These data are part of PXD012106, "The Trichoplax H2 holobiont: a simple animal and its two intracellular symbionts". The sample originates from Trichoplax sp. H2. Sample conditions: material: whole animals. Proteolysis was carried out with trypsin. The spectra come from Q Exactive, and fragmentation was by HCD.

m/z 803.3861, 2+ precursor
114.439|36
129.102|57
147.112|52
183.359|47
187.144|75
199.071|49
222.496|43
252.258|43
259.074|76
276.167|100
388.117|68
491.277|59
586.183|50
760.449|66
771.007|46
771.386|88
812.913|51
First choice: [Gln->pyro-Glu]-QM[Oxidation]ESEIEGIVKESK 0.90
PTMs: cyclisation to pyroglutamate on the N-terminus and oxidation on M2 | Elemental formula: C67H112N16O27S | Share of listed intensity explained: 51% | Bonds covered: 5 of 13 | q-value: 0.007 | Protein: ATP synthase subunit d, mitochondrial (TRIADDRAFT_36784, B3SCZ7) | Residues: 94-107 | Measured neutral mass: 1604.758 Da
Peaks accounted for: y1 147.112, y4 491.277, y7 760.449, b2 259.074, b3 388.117, y1-H2O 129.102, b5-H2O 586.183, p-CH4SO++ 771.386